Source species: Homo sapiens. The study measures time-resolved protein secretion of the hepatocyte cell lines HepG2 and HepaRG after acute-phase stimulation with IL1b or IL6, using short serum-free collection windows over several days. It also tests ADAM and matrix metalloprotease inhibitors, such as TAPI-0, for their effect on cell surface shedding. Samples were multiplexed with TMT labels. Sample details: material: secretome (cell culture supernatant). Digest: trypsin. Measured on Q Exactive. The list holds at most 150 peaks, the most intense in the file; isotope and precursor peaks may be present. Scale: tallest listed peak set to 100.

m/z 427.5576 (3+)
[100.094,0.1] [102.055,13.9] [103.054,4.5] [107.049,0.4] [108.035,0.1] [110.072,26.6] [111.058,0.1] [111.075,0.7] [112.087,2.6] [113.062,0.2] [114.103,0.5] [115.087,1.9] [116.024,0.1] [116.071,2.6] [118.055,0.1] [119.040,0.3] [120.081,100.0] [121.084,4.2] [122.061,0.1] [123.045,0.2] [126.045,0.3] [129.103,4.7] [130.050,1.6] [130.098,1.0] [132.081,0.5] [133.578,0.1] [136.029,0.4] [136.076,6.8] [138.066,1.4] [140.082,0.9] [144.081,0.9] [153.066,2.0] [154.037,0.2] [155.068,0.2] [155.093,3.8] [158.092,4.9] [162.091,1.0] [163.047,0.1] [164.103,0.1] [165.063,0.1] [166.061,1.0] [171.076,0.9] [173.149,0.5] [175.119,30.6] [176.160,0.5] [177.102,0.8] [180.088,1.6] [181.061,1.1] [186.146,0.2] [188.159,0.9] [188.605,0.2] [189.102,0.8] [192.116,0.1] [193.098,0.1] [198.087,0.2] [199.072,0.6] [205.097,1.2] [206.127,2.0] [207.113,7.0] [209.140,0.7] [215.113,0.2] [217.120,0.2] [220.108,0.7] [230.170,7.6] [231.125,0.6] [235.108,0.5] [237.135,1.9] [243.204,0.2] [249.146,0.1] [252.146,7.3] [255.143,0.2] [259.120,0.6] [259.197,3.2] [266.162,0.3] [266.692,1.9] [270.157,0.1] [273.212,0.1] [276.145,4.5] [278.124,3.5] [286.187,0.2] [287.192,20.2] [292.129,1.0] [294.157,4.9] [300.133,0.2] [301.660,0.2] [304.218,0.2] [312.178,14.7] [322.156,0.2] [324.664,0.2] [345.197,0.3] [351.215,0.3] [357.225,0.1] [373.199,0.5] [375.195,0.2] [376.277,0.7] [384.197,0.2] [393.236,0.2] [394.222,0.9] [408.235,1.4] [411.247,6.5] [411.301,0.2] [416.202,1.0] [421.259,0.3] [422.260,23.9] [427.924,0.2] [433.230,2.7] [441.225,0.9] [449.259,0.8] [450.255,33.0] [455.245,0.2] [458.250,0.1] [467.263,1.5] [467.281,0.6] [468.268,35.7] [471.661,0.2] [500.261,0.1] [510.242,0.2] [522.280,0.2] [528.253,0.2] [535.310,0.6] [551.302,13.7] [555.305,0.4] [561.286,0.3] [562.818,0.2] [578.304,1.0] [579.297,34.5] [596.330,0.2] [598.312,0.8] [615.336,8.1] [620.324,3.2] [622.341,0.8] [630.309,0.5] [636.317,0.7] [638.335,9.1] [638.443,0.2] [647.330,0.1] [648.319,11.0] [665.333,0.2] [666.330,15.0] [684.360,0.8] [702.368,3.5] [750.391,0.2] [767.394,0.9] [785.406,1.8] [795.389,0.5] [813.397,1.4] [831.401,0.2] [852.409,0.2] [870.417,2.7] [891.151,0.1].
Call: [+229.1629]-GYESFGVHR
ID confidence: 99%
Next best: none
Formula: C55[13C]4H86N15[15N]O16 | Calculated monoisotopic mass: 1279.6512 Da | Bond coverage: 8 of 8 | Organism: Homo sapiens | Observed mass: 1279.651 Da | Order taken from the database: none
Fragment assignments: y1 +R at 175.119, y2 +H at 312.178, y3 +V at 411.247, y3^2 at 206.127, y4 +G at 468.268, y5 +F at 615.336, y6 +S at 702.368, b1 +[+229.1629]-G at 287.192, b2 +Y at 450.255, b3 +E at 579.297, b4 +S at 666.330, b5 +F at 813.397, b6 +G at 870.417, y1-NH3 at 158.092, y3-H2O at 393.236, y3-NH3 at 394.222, y5-NH3 at 598.312, y6-H2O at 684.360, b3-H2O at 561.286, b4-H2O at 648.319, b5-H2O at 795.389, b6-H2O at 852.409, a1 at 259.197, a2 at 422.260, a3 at 551.302, a4 at 638.335, a5 at 785.406, internal FG-CO at 177.102, internal FG at 205.097, internal SF-CO at 207.113, internal VH-CO at 209.140, internal SF at 235.108, internal VH at 237.135, internal SFG at 292.129, internal GVH at 294.157, internal FGVH at 441.225, imm. E at 102.055, imm. H at 110.072, imm. R-NH3 at 112.087, imm. F at 120.081, imm. Y at 136.076, cleaved tag at 230.170, imm. H isotope at 111.075, imm. F isotope at 121.084